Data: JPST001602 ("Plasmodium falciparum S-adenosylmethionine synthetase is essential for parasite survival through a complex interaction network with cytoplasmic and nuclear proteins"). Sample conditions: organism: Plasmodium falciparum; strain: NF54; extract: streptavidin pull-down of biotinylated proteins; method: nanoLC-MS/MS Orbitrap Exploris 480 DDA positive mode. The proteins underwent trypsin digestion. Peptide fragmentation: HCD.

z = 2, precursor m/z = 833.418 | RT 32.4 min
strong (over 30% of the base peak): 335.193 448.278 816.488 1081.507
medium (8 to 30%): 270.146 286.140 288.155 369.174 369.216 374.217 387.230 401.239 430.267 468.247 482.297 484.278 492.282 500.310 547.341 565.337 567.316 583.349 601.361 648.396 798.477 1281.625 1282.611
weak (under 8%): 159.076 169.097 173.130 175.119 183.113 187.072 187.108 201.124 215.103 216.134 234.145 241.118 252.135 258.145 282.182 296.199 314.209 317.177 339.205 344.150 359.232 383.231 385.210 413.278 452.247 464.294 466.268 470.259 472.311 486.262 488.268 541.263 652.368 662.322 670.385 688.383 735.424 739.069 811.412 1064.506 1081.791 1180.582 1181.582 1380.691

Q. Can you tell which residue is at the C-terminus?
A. Arginine, written R.

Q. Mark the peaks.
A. 159.08 is a_2, 175.12 is y_1, 187.07 is b_2, 258.15 is a_3, 286.14 is b_3, 369.22 is int. TVPA, 374.22 is y_3, 385.21 is b_4, 468.25 is b_5-H2O, 486.26 is b_5, 541.26 is y_9^2+, 567.32 is b_6-H2O, 1081.51 is y_9, 1180.58 is y_10, 1181.58 is y_10 M+1, 1281.63 is y_11, 1380.69 is y_12

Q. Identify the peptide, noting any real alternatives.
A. N[Deamidated]AVVTVPAYFNDAQR
Confidence: 98%

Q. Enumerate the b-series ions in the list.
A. b2, b3, b4 and b5.

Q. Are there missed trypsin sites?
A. No.